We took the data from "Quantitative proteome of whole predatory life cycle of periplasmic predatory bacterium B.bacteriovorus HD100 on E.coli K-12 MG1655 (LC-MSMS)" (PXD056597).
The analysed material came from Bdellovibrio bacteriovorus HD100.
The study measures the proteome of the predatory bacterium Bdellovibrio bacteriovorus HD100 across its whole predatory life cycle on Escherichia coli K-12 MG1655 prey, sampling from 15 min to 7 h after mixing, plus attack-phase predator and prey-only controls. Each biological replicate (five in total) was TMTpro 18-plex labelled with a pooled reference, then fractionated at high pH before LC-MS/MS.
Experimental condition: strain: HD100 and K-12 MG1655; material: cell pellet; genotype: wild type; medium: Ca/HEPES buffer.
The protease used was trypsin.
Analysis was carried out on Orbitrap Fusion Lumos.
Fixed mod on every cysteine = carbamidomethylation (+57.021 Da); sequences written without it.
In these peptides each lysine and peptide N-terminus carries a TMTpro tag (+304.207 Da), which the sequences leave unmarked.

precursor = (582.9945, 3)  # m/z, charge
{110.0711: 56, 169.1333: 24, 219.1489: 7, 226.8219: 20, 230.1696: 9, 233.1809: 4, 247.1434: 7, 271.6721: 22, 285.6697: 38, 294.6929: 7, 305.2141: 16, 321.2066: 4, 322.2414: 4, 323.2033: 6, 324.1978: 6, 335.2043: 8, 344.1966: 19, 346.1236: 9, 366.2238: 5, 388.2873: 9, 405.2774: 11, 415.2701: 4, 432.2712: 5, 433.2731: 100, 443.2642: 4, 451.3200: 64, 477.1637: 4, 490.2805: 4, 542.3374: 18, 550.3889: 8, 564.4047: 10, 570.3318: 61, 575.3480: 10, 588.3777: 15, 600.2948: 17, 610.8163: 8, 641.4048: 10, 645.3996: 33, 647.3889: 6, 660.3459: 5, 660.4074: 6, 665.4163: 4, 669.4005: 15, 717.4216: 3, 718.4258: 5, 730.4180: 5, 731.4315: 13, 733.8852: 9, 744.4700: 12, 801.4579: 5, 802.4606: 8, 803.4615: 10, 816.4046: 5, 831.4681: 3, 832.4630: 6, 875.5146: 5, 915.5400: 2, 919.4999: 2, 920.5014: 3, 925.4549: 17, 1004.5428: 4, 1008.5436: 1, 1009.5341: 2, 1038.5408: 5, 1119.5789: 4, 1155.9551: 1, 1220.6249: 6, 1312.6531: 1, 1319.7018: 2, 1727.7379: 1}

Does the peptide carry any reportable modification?
The answer is no.

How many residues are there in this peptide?
Residue count: 10.

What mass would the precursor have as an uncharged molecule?
1745.962 Da; that is (m/z − 1.00728) times 3.

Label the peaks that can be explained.
305.2141 tag ion; 405.2774 a1; 433.2731 b1; 451.3200 y1; 550.3889 y2; 665.4163 y3; 731.4315 b4; 919.4999 b6

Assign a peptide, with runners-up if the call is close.
QLNAMGYDVK
Probability correct: 99%
Further peaks fit a co-eluting peptide: QHVPVFVTDEMVGHK (4+, m/z 583.57): 570.3318 b2; 588.3777 y2; 645.3996 y3; 669.4005 b3; 744.4700 y4; 875.5146 y5; 1119.5789 y7; 1220.6249 y8; 1319.7018 y9